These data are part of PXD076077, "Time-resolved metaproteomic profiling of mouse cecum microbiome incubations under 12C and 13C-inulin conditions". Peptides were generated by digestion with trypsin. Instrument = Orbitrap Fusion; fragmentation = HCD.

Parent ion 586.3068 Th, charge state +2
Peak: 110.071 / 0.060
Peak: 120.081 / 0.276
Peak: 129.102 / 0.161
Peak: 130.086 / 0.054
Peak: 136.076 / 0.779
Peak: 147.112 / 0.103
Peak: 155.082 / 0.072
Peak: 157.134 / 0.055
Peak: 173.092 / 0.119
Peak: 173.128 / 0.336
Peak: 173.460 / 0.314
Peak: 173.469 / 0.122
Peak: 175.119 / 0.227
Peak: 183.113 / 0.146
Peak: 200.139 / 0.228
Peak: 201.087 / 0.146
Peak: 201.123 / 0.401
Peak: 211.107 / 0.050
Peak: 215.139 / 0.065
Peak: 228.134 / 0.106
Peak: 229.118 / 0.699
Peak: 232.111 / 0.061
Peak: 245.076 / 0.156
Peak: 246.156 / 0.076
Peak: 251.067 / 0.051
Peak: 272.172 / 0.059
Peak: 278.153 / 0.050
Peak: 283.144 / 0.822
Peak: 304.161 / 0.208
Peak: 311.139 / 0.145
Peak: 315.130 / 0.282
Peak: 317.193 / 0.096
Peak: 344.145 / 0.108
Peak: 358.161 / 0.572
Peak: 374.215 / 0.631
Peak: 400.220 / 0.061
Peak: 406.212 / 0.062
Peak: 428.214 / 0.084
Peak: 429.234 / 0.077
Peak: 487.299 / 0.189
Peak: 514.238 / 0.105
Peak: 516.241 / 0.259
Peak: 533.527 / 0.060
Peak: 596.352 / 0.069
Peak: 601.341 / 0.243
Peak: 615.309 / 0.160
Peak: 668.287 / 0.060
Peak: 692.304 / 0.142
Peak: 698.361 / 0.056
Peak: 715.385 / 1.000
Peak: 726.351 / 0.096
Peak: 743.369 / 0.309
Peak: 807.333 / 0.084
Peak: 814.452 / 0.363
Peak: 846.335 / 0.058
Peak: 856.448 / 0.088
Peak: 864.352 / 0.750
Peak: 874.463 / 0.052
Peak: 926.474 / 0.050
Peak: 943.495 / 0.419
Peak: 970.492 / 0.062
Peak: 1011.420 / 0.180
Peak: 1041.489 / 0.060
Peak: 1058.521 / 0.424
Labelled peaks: y1 +R at 175.119, y2 +A at 246.156, y3 +A at 317.193, y4 +G at 374.215, y5 +L at 487.299, y6 +N at 601.341, y7 +N at 715.385, y8 +V at 814.452, y9 +E at 943.495, y10 +D at 1058.521, b2 +ID at 229.118, b3 +E at 358.161, y7-NH3 at 698.361, y10-NH3 at 1041.489, b2-H2O at 211.107, b6-NH3 at 668.287, a2 at 201.123, internal NL-CO at 200.139, internal NL at 228.134, internal DE at 245.076, internal DEV at 344.145
Proposed sequence: IDEVNNLGAAR, probability 99%
Modifications: none
Theoretical neutral mass: 1170.5993 Da
Error: -0.2 ppm
Explained intensity: 46%
Precursor neutral mass: 1170.599 Da
Order taken from the database: none